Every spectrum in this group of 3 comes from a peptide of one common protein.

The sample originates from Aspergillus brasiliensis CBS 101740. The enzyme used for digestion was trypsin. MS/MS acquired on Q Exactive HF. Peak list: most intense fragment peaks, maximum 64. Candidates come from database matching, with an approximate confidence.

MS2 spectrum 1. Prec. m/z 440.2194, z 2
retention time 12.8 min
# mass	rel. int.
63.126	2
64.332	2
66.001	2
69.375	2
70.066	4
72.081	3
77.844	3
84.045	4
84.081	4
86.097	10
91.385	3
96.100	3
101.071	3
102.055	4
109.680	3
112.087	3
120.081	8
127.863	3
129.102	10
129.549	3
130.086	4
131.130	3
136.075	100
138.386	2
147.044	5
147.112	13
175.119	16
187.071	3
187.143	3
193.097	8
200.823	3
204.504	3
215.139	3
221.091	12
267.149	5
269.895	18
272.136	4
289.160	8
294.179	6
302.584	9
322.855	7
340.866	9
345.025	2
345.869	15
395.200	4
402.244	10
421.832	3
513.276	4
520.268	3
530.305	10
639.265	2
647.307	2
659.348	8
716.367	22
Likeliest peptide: YGEQLNR (prob. 99%)
Peak assignments: {"175.119": "y1", "289.160": "y2", "402.244": "y3", "530.305": "y4", "659.348": "y5", "716.367": "y6", "221.091": "b2", "272.136": "y2-NH3", "513.276": "y4-NH3", "193.097": "a2", "187.071": "int. GE", "84.045": "imm E-H2O", "86.097": "imm L/I", "101.071": "imm Q", "102.055": "imm E", "112.087": "imm R-NH3", "136.075": "imm Y"}

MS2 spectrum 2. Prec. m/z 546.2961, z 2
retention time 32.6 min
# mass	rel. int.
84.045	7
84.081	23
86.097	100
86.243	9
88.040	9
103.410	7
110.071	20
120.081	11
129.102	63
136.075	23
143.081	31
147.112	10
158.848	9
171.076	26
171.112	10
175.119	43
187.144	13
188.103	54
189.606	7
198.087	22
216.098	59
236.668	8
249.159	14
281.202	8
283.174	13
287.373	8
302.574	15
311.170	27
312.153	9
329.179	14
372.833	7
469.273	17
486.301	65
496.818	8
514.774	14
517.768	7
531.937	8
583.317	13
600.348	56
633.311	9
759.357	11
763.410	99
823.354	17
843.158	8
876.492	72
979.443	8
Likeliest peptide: NTLYNPTIR (prob. 99%)
Peak assignments: {"175.119": "y1", "486.301": "y4", "600.348": "y5", "763.410": "y6", "876.492": "y7", "216.098": "b2", "329.179": "b3", "469.273": "y4-NH3", "583.317": "y5-NH3", "198.087": "b2-H2O", "311.170": "b3-H2O", "312.153": "b3-NH3", "188.103": "a2", "86.097": "imm L/I", "136.075": "imm Y"}

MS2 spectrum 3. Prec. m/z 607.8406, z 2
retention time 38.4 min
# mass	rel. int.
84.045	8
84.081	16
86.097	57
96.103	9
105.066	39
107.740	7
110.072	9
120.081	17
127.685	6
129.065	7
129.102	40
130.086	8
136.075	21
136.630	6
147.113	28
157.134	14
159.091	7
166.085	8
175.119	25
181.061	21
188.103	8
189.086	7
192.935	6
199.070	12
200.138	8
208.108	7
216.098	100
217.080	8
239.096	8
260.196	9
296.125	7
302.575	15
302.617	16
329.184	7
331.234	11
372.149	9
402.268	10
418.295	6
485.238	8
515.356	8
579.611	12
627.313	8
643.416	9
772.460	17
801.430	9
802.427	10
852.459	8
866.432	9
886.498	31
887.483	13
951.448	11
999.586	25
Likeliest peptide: SQINEQLAAIK (prob. 99%)
Peak assignments: {"147.113": "y1", "260.196": "y2", "331.234": "y3", "402.268": "y4", "515.356": "y5", "643.416": "y6", "772.460": "y7", "886.498": "y8", "999.586": "y9", "216.098": "b2", "329.184": "b3", "129.102": "y1-H2O", "130.086": "y1-NH3", "199.070": "b2-NH3", "866.432": "b8-H2O", "188.103": "a2", "372.149": "int. NEQ", "485.238": "int. QINE", "84.045": "imm E-H2O", "84.081": "imm K-NH3", "86.097": "imm L/I"}

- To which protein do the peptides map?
  Eukaryotic translation initiation factor 3 subunit L (ASPBRDRAFT_65600, A0A1L9UJP0).

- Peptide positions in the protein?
  SQINEQLAAIK (164-174), YGEQLNR (319-325), NTLYNPTIR (379-387).

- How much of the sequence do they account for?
  Residue count: 27 covered of 476 total (6%).